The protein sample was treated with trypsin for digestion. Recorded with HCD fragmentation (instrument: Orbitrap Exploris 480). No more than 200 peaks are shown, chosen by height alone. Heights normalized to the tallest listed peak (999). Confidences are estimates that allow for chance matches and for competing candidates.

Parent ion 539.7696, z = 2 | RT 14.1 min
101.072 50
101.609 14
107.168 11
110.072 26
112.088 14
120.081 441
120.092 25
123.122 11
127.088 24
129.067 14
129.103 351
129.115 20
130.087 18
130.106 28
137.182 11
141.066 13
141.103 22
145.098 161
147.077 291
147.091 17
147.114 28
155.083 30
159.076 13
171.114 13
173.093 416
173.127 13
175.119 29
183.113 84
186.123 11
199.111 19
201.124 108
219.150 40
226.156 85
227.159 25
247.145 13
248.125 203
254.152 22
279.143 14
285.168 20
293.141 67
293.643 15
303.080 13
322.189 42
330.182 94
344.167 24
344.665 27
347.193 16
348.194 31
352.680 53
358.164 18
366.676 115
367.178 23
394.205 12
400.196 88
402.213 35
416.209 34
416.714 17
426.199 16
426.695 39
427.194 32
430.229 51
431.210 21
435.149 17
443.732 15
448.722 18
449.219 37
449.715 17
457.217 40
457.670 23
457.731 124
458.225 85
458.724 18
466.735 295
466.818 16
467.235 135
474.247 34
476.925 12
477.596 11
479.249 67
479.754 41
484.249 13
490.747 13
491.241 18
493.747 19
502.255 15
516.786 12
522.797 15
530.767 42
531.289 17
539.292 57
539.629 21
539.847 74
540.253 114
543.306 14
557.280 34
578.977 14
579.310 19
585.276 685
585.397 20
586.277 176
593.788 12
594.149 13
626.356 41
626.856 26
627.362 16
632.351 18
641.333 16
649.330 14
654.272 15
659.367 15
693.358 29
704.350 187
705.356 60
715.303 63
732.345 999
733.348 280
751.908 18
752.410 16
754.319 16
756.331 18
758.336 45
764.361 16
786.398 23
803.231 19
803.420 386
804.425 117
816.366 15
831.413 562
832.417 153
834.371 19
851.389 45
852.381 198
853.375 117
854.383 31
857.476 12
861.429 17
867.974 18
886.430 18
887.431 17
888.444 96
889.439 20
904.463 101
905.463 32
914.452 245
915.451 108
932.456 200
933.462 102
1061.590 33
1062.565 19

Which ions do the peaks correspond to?
732.345	b(6)
585.276	b(5)
831.413	b(7)
120.081	immonium F
173.093	int. TA
803.420	a(7)
466.735	b(8)²⁺
147.077	y(2)
733.348	b(6) 13C
914.452	b(8)-H2O
248.125	y(3)
932.456	b(8)
704.350	a(6)
586.277	b(5) 13C
145.098	int. TA-CO
832.417	b(7) 13C
467.235	b(8)²⁺ 13C
457.731	b(8)-H2O²⁺
804.425	a(7) 13C
366.676	b(6)²⁺
201.124	int. VT
915.451	b(8)-H2O 13C
933.462	b(8) 13C
904.463	a(8)
330.182	int. FVT-H2O
400.196	b(3)
458.225	b(8)-NH3²⁺
183.113	int. VT-H2O
293.141	b(5)²⁺
705.356	a(6) 13C
101.072	immonium Q
530.767	precursor-H2O²⁺
219.150	int. FV-CO
457.217	b(4)
557.280	a(5)
416.209	b(7)²⁺
905.463	a(8) 13C
348.194	int. FVT
155.083	int. TA-H2O
367.178	b(6)²⁺ 13C
129.115	a(1)
285.168	b(2)
458.724	b(8)-NH3²⁺ 13C
358.164	b(6)-NH3²⁺
416.714	b(7)²⁺ 13C
347.193	y(4)
502.255	b(9)²⁺
293.643	b(5)²⁺ 13C
129.067	y(2)-H2O
112.088	immonium R-NH3
247.145	int. FV
173.127	int. VT-CO

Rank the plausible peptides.
RQDGQFVTAG - confident

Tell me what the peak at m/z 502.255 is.
At m/z 502.255 the ion is b(9)²⁺, which denotes the first 9 residues (RQDGQFVTA), charge 2+.

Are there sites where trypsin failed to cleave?
It contains 1, located after R1.